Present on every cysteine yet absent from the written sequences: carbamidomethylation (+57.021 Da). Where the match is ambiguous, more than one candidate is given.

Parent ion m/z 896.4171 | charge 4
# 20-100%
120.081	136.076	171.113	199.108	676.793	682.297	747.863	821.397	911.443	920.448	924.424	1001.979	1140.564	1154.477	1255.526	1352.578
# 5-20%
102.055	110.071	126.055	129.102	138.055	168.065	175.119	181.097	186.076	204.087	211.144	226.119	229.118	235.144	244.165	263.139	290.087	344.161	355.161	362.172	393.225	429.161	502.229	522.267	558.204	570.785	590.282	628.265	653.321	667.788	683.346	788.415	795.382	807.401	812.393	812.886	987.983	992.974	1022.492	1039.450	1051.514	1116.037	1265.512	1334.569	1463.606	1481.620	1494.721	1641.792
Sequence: KLCMAALSHQPQEFPTYVEPTN(deam)DEICEAFR
Assignment confidence: 99%
Modified residues: deamidation on N22
Theoretical neutral mass: 3581.6265 Da
Mass error: +3.6 ppm
Intensity explained: 88%
Backbone bonds with an ion: 18 of 29
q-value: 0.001
Precursor neutral mass: 3581.639 Da
What each peak is:
  136.076 imm. Y
  676.793 y11(2+)
  1352.578 y11
  821.397 b14(2+)
  911.443 b16-H2O(2+)
  1154.477 y9
  747.863 b13(2+)
  920.448 b16(2+)
  682.297 y5
  1140.564 b10
  924.424 y7
  1255.526 y10
  1001.979 b17(2+)
  120.081 imm. F
  199.108 internal PT
  171.113 internal PT-CO
  1039.450 y8
  102.055 imm. E
  795.382 y6
  181.097 internal PT-H2O
  1051.514 b18(2+)
  992.974 b17-H2O(2+)
  1116.037 b19(2+)
  1641.792 b14
  502.229 internal PQEF
  175.119 y1
  1481.620 y12
  393.225 y3
  590.282 internal PTYVE
  522.267 y4
  1334.569 y11-H2O
  628.265 y10(2+)
  362.172 internal PTY
  667.788 y11-H2O(2+)
  1463.606 y12-H2O
  570.785 b10(2+)
  229.118 internal VE
  235.144 internal YV-CO
  344.161 internal PTY-H2O
  429.161 internal PTN(deam)D
  788.415 b7
  226.119 internal QP
  1494.721 b13
  683.346 b12(2+)
  355.161 internal PQE
  812.886 b14-NH3(2+)
  558.204 internal PTN(deam)DE
  110.071 imm. H
  812.393 b14-H2O(2+)
  263.139 internal YV

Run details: The sample originates from Mus musculus. Sample details: material: blood plasma. Protein digestion was performed with trypsin. Fragmentation was carried out by HCD.